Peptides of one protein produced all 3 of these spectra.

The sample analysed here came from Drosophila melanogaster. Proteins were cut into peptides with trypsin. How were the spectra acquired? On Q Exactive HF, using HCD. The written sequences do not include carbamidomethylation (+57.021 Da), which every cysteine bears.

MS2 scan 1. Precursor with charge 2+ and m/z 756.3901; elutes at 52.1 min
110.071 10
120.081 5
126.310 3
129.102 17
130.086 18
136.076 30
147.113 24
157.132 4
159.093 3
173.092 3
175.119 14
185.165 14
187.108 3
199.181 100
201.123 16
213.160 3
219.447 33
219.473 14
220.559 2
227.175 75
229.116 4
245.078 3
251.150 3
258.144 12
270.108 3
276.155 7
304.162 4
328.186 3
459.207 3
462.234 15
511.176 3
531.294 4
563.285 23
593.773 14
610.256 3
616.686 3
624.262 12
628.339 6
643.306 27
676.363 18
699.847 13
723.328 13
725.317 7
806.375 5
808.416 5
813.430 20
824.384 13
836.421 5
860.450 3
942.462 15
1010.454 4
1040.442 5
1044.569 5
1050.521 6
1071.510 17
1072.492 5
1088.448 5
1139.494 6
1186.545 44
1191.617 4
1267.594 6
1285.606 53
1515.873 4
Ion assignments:
147.113,y1+ +K
276.155,y2+ +E
462.234,y3+ +W
563.285,y4+ +T
676.363,y5+ +L
813.430,y6+ +H
942.462,y7+ +E
1071.510,y8+ +E
1186.545,y9+ +D
593.773,y9++
1285.606,y10+ +V
643.306,y10++
699.847,y11++ +L
227.175,b2+ +IL
836.421,b7+
129.102,y1-H2O+
130.086,y1-NH3+
258.144,y2-H2O+
1267.594,y10-H2O+
199.181,a2+
808.416,a7+
185.165,int LV-CO
213.160,int LV
245.078,int DE
251.150,int HL
328.186,int LVD
511.176,int DEEH
110.071,imm H
159.093,imm W
Suggested sequence: ILVDEEHLTWEK (99%)

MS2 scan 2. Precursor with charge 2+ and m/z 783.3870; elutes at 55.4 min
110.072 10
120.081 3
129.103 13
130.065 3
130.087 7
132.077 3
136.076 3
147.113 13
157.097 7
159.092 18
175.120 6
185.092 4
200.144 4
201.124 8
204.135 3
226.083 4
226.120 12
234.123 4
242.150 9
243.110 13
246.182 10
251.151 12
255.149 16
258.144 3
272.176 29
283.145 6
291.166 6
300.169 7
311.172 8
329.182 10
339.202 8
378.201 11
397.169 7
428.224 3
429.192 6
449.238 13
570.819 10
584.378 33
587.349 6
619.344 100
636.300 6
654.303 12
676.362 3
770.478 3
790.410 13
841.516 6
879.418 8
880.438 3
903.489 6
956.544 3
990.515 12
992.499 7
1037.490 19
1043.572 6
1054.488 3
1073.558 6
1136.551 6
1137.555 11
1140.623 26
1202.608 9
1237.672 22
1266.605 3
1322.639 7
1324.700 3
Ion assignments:
147.113,y1+ +K
204.135,y2+ +G
291.166,y3+ +S
378.201,y4+ +S
449.238,y5+ +A
676.362,y7+ +NI
790.410,y8+ +N
903.489,y9+ +I
990.515,y10+ +S
1137.555,y11+ +M(ox)
1266.605,y12+ +E
300.169,b2+ +WL
129.103,y1-H2O+
130.087,y1-NH3+
1073.558,y11-CH4SO+
1202.608,y12-CH4SO+
272.176,a2+
159.092,imm W
Suggested sequence: WLEM(ox)SINNIASSGK (99%)
Looks chimeric with: AGLSPPSDASVPQIVK/2 at m/z 783.43, with b3+ 242.150, y2+ 246.182, b4+ 329.182, y5+ 584.378, y7+ 770.478, y8+ 841.516, y9+ 956.544, y10+ 1043.572, y11+ 1140.623, y12+ 1237.672

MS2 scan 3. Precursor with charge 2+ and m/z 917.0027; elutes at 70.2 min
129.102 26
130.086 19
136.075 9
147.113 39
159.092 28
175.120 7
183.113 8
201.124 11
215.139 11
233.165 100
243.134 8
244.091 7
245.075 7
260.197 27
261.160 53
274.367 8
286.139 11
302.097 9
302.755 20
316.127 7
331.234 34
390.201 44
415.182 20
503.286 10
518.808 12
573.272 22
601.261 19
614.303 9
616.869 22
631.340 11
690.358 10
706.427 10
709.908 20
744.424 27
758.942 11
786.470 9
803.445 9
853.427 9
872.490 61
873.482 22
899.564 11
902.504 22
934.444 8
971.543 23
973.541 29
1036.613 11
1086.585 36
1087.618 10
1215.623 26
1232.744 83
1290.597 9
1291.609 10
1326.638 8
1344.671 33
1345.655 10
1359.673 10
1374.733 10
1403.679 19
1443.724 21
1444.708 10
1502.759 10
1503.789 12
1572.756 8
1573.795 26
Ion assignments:
147.113,y1+ +K
260.197,y2+ +L
331.234,y3+ +A
786.470,y7+
899.564,y8+ +L
1036.613,y9+ +H
518.808,y9++
1232.744,y11+ +PV
616.869,y11++
709.908,y12++ +W
286.139,b3+ +IGD
415.182,b4+ +E
601.261,b5+ +W
934.444,b8+ +PVH
1290.597,b11+ +LDQ
1403.679,b12+ +L
1502.759,b13+ +V
1573.795,b14+ +A
129.102,y1-H2O+
130.086,y1-NH3+
302.097,int GDE
690.358,int PVHLDQ
159.092,imm W
1291.609,b11+ isotope
Suggested sequence: IGDEWPVHLDQLVALK (99%)

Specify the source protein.
Glycogen phosphorylase (Glyp, Q9XTL9).

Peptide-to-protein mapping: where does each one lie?
ILVDEEHLTWEK (353-364), IGDEWPVHLDQLVALK (508-523), WLEMSINNIASSGK (798-811).

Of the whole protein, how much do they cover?
Coverage 5% (42/844 residues).